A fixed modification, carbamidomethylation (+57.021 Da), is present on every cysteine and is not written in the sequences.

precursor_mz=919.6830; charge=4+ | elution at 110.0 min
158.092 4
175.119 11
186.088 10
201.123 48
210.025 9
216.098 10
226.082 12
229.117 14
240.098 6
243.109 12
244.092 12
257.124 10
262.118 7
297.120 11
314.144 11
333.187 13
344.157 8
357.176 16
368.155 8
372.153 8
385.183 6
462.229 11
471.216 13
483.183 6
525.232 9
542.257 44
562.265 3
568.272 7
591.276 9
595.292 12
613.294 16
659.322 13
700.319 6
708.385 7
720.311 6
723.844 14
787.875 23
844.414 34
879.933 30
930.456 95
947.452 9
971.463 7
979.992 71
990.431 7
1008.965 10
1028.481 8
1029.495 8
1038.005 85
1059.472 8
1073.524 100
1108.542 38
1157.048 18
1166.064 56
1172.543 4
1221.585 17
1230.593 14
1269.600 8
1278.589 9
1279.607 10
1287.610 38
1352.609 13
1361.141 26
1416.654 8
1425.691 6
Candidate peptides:
#1 DIQNAASQQFNENAADVTALQEQLEAREEESAR	99%
Modified residues: none | Elemental formula: C150H239N47O61 | Calculated monoisotopic mass: 3674.7045 Da | Explained intensity: 60% | Backbone bonds with an ion: 21 of 32 | Taxon: Salmo salar | Neutral mass: 3674.703 Da | Residues the ladder does not order: D1-I2, Q8-N13, A14-D16, L24-E25, A26-R27, S31-A32
Fragment annotation: y1-NH3 (158.092); y1 (175.119); int NA (186.088); a2 (201.123); int SQ (216.098); int NE-H2O (226.082); b2 (229.117); int QN (243.109); int NE (244.092); int QQ (257.124); int FN (262.118); int QNA (314.144); y3 (333.187); int SQQ (344.157); b3 (357.176); int NAAD (372.153); int QNAA (385.183); y4 (462.229); b4 (471.216); b5-NH3 (525.232); b5 (542.257); y5 (591.276); y10²⁺ (595.292); b6 (613.294); y11²⁺ (659.322); b7 (700.319); y6 (720.311); y12²⁺ (723.844); y13²⁺ (787.875); y14²⁺ (844.414); y15²⁺ (879.933); y16²⁺ (930.456); y8 (947.452); y17²⁺ (979.992); y9-NH3 (1059.472); y20²⁺ (1108.542); y21-NH3²⁺ (1157.048); y10-NH3 (1172.543); y23-NH3²⁺ (1278.589)

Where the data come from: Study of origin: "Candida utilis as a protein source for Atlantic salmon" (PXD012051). Biological source: Salmo salar. Sample conditions: material: blood plasma. Proteins were cut into peptides with trypsin. The instrument was Q Exactive.